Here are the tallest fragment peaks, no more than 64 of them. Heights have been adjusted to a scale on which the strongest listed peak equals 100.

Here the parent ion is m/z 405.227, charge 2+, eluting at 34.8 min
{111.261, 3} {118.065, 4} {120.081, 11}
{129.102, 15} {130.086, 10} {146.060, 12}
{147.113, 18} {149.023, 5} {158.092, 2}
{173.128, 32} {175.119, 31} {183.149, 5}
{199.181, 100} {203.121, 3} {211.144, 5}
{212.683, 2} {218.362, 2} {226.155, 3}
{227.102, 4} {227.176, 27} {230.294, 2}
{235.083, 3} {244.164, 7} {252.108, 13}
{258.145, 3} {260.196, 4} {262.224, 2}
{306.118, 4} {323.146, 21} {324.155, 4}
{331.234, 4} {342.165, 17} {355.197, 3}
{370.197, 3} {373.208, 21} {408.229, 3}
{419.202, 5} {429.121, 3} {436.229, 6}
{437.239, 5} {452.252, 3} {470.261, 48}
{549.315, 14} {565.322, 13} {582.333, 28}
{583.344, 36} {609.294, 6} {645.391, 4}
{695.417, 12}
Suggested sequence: Q(deam)PIPEPK - very likely, 85%
Explained intensity: 30%
Backbone bonds with an ion: 5 of 6
Peak annotations: 147.113 y1; 244.164 y2; 373.208 y3; 470.261 y4; 583.344 y5; 227.102 b2; 437.239 b4; 129.102 y1-H2O; 130.086 y1-NH3; 226.155 y2-H2O; 355.197 y3-H2O; 452.252 y4-H2O; 324.155 int. PEP

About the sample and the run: The origin of the sample is Homo sapiens. Proteins were digested with trypsin. The fragments were produced by HCD.